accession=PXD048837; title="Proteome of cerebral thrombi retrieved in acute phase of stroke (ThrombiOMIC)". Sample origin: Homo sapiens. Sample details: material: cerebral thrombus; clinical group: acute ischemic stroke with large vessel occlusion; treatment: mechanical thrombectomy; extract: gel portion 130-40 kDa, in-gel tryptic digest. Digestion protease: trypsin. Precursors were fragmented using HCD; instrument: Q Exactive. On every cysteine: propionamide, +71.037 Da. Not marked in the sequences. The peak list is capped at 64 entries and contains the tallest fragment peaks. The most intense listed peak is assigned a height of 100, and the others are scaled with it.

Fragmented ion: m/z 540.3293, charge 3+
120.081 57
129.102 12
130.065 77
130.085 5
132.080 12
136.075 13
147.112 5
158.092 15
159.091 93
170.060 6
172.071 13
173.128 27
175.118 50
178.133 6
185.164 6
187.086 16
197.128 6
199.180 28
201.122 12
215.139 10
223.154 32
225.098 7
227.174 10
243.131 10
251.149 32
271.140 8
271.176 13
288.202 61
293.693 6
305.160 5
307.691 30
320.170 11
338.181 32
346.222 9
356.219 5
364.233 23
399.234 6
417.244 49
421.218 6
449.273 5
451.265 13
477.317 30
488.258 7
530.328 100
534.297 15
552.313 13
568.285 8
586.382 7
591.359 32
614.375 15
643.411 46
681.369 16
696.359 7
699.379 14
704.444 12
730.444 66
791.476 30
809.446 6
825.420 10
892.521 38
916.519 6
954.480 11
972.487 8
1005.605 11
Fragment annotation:
  120.08 F immonium
  175.12 y1
  892.52 y8
  251.15 b2
  591.36 y5
  223.15 a2
  307.69 b5++
  477.32 b4
  791.48 y7
  364.23 b3
  614.38 b5
  158.09 y1-NH3
  704.44 y6
  1005.61 y9
  346.22 b3-H2O
  586.38 a5
  305.16 y2-NH3
Hits:
#1 HILLHLTSLGVLFR: 99%
Chemical formula: C77H127N21O17; Calculated mass: 1617.9719 Da; Mass error: -3.6 ppm; Matched intensity: 32%; Protein match: Hexokinase-3 (HK3, P52790); Residues: 762-775; Taxon: Homo sapiens; Neutral mass: 1617.966 Da; Order not fixed by the main ion series: H1-I2, G10-F13